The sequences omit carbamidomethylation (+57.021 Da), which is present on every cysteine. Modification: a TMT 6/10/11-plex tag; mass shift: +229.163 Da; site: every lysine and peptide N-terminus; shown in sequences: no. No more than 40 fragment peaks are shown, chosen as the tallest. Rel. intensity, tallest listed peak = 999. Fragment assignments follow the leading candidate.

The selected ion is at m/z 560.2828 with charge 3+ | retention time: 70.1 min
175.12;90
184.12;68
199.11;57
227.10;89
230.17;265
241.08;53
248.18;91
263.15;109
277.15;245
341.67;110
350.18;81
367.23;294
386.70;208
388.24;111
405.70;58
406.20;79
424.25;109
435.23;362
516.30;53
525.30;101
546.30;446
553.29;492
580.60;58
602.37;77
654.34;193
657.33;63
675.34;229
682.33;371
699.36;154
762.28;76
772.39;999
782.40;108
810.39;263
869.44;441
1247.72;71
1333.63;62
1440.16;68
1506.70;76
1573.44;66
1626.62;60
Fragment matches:
175.12	y1
546.30	y5
675.34	y6
772.39	y7
386.70	y7^2
869.44	y8
435.23	y8^2
367.23	b1
184.12	b1^2
424.25	b2
553.29	b3
277.15	b3^2
682.33	b4
341.67	b4^2
810.39	b5
405.70	b5^2
657.33	y6-18
525.30	a3
654.34	a4
782.40	a5
199.11	int. PE-28
227.10	int. PE
230.17	tag ion
Peptide matches:
  HGEEQPPETAAQR: 99%
Modifications: only the fixed ones
Chemical formula: C67[13C]4H112N21[15N]O25
Mass error: -0.5 ppm
Bond coverage: 9 of 12
Source protein: ERO1-like protein alpha (ERO1A, Q96HE7)
Neutral mass: 1677.827 Da
Order not shown by the fragments: T9-Q12

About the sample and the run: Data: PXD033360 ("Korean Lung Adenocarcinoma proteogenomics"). Taxon: Homo sapiens. Experimental condition: material: lung tissue; clinical group: never-smoker lung adenocarcinoma without EGFR or ALK alteration; extract: tryptic peptides, high-pH reversed-phase fraction, global proteome; fraction: 18. Cleavage enzyme: trypsin. The measurements used Q Exactive as the mass spectrometer and HCD for fragmentation.